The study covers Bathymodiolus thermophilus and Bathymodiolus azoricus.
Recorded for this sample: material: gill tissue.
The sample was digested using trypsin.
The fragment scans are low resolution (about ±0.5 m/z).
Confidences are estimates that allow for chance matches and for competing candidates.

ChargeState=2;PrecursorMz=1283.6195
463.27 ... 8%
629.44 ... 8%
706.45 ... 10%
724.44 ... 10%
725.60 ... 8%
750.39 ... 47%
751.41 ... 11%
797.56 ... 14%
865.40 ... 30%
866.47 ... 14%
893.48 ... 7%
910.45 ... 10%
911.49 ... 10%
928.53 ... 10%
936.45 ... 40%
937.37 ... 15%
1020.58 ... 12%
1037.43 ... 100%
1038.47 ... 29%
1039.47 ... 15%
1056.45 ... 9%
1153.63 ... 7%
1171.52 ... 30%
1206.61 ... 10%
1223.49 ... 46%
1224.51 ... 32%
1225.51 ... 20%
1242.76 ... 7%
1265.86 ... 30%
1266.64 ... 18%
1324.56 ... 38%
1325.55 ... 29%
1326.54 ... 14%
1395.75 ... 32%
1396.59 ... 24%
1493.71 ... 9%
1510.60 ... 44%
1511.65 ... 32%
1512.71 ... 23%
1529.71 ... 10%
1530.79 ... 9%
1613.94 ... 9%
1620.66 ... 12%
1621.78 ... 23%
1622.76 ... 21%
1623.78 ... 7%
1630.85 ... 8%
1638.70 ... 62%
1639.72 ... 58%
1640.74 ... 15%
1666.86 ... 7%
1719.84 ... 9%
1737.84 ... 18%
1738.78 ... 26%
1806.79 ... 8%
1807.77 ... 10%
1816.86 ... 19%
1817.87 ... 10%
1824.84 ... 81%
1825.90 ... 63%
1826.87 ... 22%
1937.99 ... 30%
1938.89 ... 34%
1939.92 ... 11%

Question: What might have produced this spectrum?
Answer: {"LGSTGNVLSVQDATWTADGTESAGTK": "99%"}

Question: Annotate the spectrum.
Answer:
* 463.27 = y5
* 629.44 = b7
* 724.44 = b8-H2O
* 750.39 = y8
* 751.41 = y8 M+1
* 865.40 = y9
* 866.47 = y9 M+1
* 910.45 = b10-H2O
* 911.49 = b10-NH3
* 928.53 = b10
* 936.45 = y10
* 937.37 = y10 M+1
* 1037.43 = y11
* 1056.45 = b11
* 1153.63 = b12-H2O
* 1171.52 = b12
* 1206.61 = y12-NH3
* 1223.49 = y12
* 1224.51 = y12 M+1
* 1242.76 = b13
* 1324.56 = y13
* 1325.55 = y13 M+1
* 1395.75 = y14
* 1396.59 = y14 M+1
* 1493.71 = y15-NH3
* 1510.60 = y15
* 1511.65 = y15 M+1
* 1529.71 = b15
* 1530.79 = b15 M+1
* 1620.66 = y16-H2O
* 1621.78 = y16-NH3
* 1622.76 = y16-NH3 M+1
* 1630.85 = b16
* 1638.70 = y16
* 1639.72 = y16 M+1
* 1719.84 = y17-H2O
* 1737.84 = y17
* 1806.79 = y18-H2O
* 1807.77 = y18-NH3
* 1816.86 = b18
* 1817.87 = b18 M+1
* 1824.84 = y18
* 1825.90 = y18 M+1
* 1937.99 = y19
* 1938.89 = y19 M+1

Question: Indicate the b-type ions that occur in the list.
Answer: b7, b10, b11, b12, b13, b15, b16 and b18.

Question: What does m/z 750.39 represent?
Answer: mz=750.39; ion=y8; description=the last 8 residues (GTESAGTK), charge 1+